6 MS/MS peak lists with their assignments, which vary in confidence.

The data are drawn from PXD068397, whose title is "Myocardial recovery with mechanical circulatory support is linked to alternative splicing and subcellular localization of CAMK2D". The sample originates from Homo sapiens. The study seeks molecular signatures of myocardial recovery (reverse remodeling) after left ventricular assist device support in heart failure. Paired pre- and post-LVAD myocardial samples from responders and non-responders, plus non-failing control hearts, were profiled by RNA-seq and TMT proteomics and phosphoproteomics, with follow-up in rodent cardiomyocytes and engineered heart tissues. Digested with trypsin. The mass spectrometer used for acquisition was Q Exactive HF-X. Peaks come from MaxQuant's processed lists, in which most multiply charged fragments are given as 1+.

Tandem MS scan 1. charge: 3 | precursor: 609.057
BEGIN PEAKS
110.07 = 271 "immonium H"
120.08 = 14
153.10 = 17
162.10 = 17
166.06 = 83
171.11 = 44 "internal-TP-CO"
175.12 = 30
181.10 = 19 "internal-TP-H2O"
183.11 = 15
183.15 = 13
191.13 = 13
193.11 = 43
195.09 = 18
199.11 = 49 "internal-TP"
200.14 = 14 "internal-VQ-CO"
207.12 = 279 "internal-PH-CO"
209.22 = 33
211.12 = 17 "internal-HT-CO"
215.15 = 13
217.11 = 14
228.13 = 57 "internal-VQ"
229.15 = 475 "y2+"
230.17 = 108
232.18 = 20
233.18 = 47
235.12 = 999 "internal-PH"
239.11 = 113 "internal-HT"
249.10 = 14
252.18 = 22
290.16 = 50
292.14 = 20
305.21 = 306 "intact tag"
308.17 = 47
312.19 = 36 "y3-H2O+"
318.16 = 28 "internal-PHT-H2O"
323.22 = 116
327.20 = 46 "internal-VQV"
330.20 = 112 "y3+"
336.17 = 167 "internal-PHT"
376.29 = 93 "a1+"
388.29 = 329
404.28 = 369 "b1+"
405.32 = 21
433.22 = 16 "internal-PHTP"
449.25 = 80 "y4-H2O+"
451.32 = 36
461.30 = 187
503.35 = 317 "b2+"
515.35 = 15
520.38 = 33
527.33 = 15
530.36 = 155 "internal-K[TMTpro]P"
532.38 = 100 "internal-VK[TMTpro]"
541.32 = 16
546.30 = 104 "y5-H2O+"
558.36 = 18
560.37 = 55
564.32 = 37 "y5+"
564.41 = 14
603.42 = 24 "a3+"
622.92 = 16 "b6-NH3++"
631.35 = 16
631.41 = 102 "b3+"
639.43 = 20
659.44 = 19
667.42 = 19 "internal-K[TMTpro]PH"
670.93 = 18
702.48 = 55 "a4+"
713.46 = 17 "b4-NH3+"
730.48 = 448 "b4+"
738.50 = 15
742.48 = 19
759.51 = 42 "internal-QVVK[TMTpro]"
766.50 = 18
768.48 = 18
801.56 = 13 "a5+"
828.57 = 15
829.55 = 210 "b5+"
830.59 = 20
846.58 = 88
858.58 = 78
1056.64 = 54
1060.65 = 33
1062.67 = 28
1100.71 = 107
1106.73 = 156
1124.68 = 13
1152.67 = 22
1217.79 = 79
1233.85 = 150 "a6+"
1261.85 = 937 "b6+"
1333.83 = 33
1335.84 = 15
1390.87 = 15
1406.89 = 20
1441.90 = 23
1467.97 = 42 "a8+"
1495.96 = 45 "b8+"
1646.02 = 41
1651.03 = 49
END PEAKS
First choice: [TMTpro]-VVQVVK[TMTpro]PHTPL (99%)
Theoretical neutral mass: 1824.1482 Da | Bonds covered: 8 of 10

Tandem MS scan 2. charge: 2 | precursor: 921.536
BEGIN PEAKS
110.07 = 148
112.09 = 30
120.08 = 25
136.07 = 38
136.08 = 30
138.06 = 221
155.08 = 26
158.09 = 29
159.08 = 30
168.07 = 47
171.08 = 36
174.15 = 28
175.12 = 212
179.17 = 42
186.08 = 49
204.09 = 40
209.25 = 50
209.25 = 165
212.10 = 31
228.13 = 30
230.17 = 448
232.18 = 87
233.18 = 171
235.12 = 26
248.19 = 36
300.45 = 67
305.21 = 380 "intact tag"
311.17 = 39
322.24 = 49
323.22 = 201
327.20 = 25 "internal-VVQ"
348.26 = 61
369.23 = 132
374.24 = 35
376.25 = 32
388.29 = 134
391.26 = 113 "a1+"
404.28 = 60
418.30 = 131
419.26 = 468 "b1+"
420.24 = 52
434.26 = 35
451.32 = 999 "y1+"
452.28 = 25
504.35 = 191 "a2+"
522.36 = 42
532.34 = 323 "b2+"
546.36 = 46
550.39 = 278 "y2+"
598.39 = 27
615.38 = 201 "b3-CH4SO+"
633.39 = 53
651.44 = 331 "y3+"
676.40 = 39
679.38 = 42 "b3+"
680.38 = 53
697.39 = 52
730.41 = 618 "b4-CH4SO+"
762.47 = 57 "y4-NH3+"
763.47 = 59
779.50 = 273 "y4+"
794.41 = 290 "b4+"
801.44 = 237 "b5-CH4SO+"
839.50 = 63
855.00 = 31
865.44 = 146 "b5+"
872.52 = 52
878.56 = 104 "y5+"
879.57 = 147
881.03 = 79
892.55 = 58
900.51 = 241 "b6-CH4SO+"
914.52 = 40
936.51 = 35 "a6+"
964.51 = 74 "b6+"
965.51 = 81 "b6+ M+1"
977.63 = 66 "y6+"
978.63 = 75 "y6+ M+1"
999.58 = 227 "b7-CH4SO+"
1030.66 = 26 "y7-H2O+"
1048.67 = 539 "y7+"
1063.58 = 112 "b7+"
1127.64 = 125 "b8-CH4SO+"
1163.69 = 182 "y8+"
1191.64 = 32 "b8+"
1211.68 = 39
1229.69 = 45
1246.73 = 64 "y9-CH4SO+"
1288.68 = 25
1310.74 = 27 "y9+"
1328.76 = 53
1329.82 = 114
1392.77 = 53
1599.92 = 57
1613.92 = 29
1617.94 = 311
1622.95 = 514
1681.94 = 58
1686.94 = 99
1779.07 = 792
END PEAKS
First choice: [TMTpro]-NLM[Oxidation]N[Deamidated]AVVQTVK[TMTpro] (99%)
Theoretical neutral mass: 1841.0578 Da | Bonds covered: 10 of 10

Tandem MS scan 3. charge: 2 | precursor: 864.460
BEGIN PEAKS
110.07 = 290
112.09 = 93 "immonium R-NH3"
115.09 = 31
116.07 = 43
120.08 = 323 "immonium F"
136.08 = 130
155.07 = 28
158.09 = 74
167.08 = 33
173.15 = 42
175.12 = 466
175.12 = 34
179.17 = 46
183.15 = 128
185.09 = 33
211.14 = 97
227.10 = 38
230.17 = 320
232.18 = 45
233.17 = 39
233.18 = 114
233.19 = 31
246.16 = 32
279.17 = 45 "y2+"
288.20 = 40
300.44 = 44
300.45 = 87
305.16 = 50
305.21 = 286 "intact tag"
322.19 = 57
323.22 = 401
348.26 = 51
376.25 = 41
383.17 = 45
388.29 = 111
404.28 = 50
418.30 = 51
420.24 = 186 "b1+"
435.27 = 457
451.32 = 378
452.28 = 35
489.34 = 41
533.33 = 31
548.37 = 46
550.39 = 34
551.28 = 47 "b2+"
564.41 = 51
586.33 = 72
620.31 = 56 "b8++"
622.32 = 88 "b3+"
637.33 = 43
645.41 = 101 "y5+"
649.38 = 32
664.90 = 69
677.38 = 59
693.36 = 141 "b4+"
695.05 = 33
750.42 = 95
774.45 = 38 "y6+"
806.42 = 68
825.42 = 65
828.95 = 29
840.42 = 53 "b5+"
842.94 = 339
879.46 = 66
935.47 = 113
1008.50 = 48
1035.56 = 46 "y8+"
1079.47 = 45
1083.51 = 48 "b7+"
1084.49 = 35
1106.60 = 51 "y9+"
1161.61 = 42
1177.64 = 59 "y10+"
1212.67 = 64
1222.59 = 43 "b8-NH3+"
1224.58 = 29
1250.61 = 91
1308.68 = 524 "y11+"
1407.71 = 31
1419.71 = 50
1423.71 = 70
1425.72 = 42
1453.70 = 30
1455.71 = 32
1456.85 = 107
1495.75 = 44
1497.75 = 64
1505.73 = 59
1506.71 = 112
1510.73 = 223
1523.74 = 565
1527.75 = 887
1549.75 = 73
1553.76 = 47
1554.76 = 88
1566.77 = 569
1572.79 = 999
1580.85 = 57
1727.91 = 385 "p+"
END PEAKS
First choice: [TMTpro]-DMAAFNERPIIF (90%)
Theoretical neutral mass: 1726.9037 Da | Bonds covered: 9 of 11

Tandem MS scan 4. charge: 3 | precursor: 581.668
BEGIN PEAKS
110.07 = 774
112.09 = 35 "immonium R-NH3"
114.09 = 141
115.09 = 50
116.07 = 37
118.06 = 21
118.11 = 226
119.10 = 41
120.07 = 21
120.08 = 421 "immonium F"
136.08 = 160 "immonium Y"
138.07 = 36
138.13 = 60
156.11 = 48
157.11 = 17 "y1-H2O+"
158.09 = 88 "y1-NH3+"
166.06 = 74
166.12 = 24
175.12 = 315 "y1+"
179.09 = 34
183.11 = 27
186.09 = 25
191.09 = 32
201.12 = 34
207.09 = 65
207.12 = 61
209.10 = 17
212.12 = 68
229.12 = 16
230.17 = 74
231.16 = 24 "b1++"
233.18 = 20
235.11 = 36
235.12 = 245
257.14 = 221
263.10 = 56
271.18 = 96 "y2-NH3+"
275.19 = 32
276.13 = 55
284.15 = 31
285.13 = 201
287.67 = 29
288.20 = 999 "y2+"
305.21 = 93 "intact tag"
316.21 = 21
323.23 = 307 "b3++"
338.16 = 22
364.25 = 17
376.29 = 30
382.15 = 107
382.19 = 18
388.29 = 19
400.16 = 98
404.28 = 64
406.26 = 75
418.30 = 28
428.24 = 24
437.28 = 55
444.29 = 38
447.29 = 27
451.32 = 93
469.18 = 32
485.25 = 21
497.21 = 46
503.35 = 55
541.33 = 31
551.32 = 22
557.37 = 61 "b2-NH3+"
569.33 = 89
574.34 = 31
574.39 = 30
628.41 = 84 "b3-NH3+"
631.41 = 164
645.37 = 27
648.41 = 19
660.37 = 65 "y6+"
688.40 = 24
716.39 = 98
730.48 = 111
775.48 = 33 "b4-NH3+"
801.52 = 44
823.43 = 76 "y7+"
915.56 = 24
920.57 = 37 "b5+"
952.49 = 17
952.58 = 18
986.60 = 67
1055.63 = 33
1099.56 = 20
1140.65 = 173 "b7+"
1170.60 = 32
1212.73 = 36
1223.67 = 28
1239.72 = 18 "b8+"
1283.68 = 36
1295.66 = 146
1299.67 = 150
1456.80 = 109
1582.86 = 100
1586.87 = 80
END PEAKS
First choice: [TMTpro]-RIAFQYGVTDLR (99%)
Theoretical neutral mass: 1741.9800 Da | Bonds covered: 8 of 11

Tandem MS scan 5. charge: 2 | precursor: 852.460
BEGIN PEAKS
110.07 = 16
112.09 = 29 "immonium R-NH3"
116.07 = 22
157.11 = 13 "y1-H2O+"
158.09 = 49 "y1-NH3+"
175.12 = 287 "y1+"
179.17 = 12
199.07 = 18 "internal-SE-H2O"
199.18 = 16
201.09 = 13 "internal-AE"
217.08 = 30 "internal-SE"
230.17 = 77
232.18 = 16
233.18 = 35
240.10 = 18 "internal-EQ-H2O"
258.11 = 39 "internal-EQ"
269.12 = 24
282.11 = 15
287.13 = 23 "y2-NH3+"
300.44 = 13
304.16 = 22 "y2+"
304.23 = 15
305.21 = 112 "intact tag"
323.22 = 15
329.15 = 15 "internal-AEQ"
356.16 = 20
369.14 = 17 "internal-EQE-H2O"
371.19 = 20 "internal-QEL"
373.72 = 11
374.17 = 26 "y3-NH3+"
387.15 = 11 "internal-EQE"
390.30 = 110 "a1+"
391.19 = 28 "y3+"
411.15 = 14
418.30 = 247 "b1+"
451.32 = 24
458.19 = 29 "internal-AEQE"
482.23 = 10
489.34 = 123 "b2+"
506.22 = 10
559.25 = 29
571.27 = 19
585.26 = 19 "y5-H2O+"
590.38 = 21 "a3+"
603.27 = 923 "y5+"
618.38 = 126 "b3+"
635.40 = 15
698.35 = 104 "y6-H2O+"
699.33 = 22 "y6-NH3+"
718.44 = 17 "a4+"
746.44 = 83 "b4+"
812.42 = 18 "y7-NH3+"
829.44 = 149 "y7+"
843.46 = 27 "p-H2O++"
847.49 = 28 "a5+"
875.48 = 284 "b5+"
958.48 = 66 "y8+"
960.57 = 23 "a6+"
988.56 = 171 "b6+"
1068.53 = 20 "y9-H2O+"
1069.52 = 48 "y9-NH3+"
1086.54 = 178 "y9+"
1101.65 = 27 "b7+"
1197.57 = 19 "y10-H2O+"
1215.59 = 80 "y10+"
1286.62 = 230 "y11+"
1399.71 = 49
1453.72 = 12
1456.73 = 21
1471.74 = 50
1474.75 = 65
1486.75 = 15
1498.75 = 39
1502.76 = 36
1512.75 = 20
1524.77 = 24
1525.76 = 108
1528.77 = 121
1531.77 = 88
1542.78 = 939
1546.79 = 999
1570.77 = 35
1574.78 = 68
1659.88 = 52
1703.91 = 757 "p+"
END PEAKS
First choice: [TMTpro]-LAEQELIE[Dehydrated]TSER (55%); alternatively [TMTpro]-LAEQELIET[Dehydrated]SER (35%)
Too few site-determining ions to place the modification firmly.

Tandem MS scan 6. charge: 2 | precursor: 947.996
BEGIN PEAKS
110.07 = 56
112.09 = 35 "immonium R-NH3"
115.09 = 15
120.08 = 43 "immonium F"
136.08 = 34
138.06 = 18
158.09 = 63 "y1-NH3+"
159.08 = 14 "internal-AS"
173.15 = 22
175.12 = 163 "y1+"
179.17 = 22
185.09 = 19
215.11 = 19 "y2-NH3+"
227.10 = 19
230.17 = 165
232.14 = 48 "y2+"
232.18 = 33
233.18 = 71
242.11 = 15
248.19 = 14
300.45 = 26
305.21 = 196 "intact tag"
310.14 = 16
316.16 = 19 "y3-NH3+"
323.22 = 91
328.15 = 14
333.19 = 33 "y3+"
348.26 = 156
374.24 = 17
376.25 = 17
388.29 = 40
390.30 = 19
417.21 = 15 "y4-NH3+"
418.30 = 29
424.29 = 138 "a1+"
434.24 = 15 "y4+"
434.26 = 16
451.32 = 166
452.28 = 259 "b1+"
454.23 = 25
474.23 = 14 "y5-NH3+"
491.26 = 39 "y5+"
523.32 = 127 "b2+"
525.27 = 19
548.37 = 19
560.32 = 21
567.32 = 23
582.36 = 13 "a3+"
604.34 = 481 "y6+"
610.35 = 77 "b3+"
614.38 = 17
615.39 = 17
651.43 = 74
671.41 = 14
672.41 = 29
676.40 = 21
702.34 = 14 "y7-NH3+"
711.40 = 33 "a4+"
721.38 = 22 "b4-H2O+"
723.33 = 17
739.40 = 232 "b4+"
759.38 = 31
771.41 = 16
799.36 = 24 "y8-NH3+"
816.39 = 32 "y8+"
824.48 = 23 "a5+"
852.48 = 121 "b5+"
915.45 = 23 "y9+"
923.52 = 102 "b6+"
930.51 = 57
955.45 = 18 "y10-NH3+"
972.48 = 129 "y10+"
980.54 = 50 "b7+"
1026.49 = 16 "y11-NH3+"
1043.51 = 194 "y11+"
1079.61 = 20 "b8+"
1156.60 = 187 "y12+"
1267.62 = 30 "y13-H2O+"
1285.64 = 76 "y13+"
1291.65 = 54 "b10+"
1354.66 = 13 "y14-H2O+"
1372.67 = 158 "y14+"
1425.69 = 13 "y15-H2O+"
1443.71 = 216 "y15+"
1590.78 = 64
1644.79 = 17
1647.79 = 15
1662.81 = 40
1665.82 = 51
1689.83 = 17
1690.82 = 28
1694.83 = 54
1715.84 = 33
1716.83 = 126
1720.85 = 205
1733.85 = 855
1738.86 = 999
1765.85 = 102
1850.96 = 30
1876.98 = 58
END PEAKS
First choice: [TMTpro]-FASEIAGVD[Dehydrated]DLGTTGR (80%); alternatively [TMTpro]-FASEIAGVDD[Dehydrated]LGTTGR (10%)
Too few site-determining ions to place the modification firmly.